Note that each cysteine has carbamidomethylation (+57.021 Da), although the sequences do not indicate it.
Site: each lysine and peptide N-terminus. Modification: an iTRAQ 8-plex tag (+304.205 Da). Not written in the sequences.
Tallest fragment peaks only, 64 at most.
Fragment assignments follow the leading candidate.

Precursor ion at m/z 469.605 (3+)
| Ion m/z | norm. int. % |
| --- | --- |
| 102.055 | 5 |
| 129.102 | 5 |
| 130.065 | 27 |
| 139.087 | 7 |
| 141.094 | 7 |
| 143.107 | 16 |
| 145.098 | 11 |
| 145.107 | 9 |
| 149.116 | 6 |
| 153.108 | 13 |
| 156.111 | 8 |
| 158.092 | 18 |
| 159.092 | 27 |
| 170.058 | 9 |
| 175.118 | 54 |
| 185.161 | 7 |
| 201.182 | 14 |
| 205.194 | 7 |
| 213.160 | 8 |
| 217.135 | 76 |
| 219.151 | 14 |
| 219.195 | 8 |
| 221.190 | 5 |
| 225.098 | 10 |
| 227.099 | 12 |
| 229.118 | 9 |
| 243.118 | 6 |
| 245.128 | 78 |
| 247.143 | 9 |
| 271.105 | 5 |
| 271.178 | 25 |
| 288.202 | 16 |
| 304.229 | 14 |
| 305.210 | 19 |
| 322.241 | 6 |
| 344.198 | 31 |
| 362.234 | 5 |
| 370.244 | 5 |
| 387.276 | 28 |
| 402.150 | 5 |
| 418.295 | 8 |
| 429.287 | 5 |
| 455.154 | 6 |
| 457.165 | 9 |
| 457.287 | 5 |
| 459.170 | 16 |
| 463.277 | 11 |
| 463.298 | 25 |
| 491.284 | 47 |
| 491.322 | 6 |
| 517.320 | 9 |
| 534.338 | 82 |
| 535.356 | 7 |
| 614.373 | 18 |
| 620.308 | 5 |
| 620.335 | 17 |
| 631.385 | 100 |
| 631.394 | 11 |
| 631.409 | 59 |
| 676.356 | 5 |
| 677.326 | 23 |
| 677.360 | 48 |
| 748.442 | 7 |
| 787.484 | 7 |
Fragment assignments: y1 +R (175.118), y2 +L (288.202), y3 +V (387.276), y4 +F (534.338), y5 +P (631.394), y7 +GV (787.484), b1 +W (491.284), b2 +E (620.335), b3 +G (677.360), y1-NH3 (158.092), y2-NH3 (271.178), y3-NH3 (370.244), y4-NH3 (517.320), y5-NH3 (614.373), a1 (463.298), internal VPF (344.198), imm E (102.055), imm W (159.092)
What it could be:
#1 WEGVPFVLR - 99%
PTMs: only the fixed ones | Calculated monoisotopic mass: 1405.8025 Da | Matched intensity: 40% | Taxon: Felis catus | Neutral mass: 1405.793 Da | Order taken from the database: none

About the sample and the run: The sample under study is from Felis catus. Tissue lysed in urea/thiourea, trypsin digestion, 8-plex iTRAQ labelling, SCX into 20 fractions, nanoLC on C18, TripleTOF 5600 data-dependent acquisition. The sample: time: 7 days post-infection. The peptides result from digestion with trypsin. Source instrument: TripleTOF 5600.